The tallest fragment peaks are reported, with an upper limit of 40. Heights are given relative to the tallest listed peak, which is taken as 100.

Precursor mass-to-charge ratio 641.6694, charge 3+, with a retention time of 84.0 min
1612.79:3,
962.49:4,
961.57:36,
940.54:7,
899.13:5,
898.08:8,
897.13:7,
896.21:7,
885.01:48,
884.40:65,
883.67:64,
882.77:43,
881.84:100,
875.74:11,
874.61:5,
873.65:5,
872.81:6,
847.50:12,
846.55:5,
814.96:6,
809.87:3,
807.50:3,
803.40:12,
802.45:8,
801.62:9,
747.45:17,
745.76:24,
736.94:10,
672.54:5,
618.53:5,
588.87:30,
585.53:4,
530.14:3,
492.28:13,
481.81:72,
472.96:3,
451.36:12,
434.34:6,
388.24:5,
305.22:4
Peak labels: no assignments
Matches: none found
Observed mass: 1921.986 Da

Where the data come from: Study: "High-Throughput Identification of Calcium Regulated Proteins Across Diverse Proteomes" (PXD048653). The sample material stems from Homo sapiens. Proteome integral solubility alteration (PISA) thermal stability assays were used to find proteins whose thermostability changes with calcium, across human cell lysate, yeast lysate and mouse mitochondria. In these runs, HEK293T lysates treated with EGTA, calcium, magnesium or calcium plus magnesium were heated over a 42-62 °C gradient, and the soluble fractions were TMTpro-multiplexed and fractionated. Conditions of this sample: strain: HEK293T; material: cell lysate, soluble fraction after heating; treatment: thermal gradient 42-62 °C (PISA); fraction: 2. The digestion used trypsin. Instrument: Orbitrap Eclipse, CID. Fragment m/z values are accurate only to about 0.5.